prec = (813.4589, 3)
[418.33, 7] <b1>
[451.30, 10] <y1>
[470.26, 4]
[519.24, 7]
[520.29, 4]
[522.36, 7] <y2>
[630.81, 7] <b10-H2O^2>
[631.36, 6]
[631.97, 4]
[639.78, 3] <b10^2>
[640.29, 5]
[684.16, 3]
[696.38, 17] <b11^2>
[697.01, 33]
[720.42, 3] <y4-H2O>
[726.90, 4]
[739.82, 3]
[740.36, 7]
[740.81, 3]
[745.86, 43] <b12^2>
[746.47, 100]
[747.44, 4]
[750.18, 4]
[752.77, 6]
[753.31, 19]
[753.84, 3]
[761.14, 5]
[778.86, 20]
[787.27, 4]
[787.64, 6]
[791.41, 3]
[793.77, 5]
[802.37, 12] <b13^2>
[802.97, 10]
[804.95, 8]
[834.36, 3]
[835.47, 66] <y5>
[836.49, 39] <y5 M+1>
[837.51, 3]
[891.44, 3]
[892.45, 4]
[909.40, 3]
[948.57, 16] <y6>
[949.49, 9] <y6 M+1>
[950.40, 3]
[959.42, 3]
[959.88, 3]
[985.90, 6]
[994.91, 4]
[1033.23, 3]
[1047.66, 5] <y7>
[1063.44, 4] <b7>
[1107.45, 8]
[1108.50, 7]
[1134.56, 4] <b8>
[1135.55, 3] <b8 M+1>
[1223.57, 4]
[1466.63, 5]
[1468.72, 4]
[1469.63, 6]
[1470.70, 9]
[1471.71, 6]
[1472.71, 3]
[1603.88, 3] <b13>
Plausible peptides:
  [TMTpro]-LDAEQTTASGLVIPDTAK[TMTpro] (90%)
Formula: C94[13C]14H182N22[15N]4O36 | Theoretical neutral mass: 2437.3561 Da | Error: -0.5 ppm | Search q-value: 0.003 | Organism: Streptomyces formicae | Specificity: one end was not made by the enzyme

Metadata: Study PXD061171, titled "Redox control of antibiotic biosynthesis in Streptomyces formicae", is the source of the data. Taxon: Streptomyces formicae. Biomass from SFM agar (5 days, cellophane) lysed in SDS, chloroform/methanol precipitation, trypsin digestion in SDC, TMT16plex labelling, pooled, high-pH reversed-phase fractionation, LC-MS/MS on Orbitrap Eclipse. Recorded for this sample: material: whole-cell biomass; medium: SFM agar; time: 5 days growth. Proteolysis was carried out with trypsin. The fragmentation method was CID, and the measurements were made on Orbitrap Eclipse. Fragments were measured at unit resolution, so match them within 0.5 m/z.